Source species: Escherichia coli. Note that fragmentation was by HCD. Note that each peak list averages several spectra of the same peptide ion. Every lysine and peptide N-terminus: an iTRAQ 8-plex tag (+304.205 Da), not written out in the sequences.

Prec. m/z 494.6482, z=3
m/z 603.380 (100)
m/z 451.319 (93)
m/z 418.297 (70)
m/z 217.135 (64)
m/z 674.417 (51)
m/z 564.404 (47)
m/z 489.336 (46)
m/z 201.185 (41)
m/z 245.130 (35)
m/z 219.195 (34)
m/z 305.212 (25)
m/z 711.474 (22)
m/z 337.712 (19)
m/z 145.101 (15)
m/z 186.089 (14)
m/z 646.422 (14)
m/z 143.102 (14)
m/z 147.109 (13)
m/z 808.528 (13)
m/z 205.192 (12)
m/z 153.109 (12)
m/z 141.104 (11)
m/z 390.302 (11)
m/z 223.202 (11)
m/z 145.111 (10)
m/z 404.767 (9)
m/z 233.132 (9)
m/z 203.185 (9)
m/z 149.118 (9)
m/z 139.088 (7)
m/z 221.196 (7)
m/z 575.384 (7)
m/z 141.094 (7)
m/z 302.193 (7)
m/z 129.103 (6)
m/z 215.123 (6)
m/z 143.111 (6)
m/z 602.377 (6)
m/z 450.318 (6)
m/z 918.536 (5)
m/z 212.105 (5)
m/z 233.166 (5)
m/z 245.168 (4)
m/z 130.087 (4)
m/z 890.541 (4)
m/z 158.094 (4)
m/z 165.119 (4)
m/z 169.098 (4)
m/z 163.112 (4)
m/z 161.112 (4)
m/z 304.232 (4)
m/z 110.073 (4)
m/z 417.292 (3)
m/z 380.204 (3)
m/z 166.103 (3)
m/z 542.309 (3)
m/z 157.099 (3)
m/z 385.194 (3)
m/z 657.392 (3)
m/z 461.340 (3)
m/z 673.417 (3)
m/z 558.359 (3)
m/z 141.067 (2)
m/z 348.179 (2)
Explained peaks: 451.319 = y1+, 564.404 = y2+, 711.474 = y3+, 808.528 = y4+, 404.767 = y4++, 418.297 = b1+, 489.336 = b2+, 603.380 = b3+, 674.417 = b4+, 918.536 = b6+, 657.392 = b4-NH3+, 390.302 = a1+, 461.340 = a2+, 575.384 = a3+, 646.422 = a4+, 890.541 = a6+, 141.104 = internal AP-CO, 158.094 = internal AN-CO, 169.098 = internal AP, 186.089 = internal AN, 217.135 = internal PF-CO, 245.130 = internal PF, 305.212 = cleaved tag
Possible sequences: {"LANAPFIK": "99%"}
Calculated monoisotopic mass: 1480.9227 Da
Explained intensity: 66%
From protein: ATP-dependent protease ATPase subunit HslU (hslU, P0A6H5)
Organism: Escherichia coli
Stretches of unproven order: none